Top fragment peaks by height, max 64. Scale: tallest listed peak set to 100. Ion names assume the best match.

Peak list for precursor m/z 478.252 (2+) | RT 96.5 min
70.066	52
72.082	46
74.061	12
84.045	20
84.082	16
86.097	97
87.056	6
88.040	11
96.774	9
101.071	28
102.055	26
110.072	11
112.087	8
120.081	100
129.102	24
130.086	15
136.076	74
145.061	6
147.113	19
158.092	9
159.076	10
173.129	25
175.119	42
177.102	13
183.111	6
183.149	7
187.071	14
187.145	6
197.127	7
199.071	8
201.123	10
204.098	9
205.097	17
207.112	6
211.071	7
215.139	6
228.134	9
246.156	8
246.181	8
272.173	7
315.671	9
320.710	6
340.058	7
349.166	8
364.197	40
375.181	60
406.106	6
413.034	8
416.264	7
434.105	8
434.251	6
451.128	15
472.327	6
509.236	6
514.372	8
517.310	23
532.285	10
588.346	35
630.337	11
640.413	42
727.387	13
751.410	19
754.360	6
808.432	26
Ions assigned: immonium T = 74.061, immonium Q-NH3 = 84.045, immonium L/I = 86.097, immonium Q = 101.071, immonium R-NH3 = 112.087, immonium F = 120.081, immonium Y = 136.076, y1-NH3 = 158.092, y1 = 175.119, a2 = 177.102, b2 = 205.097, y3 = 416.264, y4 = 517.310, y5 = 588.346, y6 = 751.410, y7 = 808.432
Top candidate: FGYATQLR (99%)
Modified residues: none; Molecular formula: C44H66N12O12; Cleavages seen: 6 of 7; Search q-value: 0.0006; Measured neutral mass: 954.489 Da; Specificity: one end was not made by the enzyme; Residues the ladder does not order: Q6-L7

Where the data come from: Sample details: organism: Synechococcus; treatment: cyanophage infection. The proteins underwent trypsin digestion. For these measurements the instrument was Q Exactive and fragmentation was done by HCD.